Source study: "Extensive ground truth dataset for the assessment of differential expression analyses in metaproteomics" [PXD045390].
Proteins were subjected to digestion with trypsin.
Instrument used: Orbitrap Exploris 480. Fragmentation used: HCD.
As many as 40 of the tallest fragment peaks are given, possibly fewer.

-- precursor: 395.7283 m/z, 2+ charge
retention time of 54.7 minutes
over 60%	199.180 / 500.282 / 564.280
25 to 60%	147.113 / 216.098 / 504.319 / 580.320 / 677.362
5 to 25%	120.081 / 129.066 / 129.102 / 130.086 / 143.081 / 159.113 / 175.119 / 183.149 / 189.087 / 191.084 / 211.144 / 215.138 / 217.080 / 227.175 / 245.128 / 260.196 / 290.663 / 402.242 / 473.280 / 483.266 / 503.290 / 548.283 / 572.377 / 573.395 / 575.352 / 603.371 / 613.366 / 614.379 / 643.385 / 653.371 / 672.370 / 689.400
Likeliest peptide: TNAPFLK
Reliability: very high
Modifications: none
Formula: C37H59N9O10
Calculated mass: 789.4385 Da
Precursor mass error: +4.5 ppm
Bond coverage: 5 of 6
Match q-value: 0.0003
Observed mass: 789.442 Da
Residues whose order the peaks leave open: P4-F5
Ions assigned: 120.081 is imm(F); 129.102 is y1-H2O; 130.086 is y1-NH3; 147.113 is y1; 216.098 is b2; 260.196 is y2; 504.319 is y4; 575.352 is y5; 672.370 is y6-NH3; 689.400 is y6